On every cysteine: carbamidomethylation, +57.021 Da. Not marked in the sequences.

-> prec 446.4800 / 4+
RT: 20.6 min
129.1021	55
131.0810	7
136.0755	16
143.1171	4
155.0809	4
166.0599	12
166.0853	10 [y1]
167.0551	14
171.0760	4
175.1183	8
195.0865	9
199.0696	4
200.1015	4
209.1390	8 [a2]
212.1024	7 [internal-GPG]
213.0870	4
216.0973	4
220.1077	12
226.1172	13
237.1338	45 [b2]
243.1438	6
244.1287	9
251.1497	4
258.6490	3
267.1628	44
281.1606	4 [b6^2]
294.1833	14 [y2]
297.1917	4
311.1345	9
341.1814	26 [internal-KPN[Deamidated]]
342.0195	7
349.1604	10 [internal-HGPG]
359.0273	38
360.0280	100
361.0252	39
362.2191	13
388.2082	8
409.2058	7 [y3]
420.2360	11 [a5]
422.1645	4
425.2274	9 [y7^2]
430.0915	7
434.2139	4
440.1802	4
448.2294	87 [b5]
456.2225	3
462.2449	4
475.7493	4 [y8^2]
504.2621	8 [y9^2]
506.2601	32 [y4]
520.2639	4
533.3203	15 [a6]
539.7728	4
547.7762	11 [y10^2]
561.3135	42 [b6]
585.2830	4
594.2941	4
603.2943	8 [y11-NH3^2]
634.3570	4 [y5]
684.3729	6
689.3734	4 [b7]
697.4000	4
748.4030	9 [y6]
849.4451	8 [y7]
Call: VHGPGIQSGTTNKPN[Deamidated]KF 90%
Modified residues: deamidation on N15; Formula: C78H123N23O25; Error: -8.5 ppm; Matched intensity: 43%; Organism: Homo sapiens; Measured neutral mass: 1781.891 Da

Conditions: The sample derives from Homo sapiens. Conditions of this sample: material: saphenous vein tissue; clinical group: normal saphenous vein; extract: 4 M guanidine hydrochloride extract. Method used for fragmentation: HCD.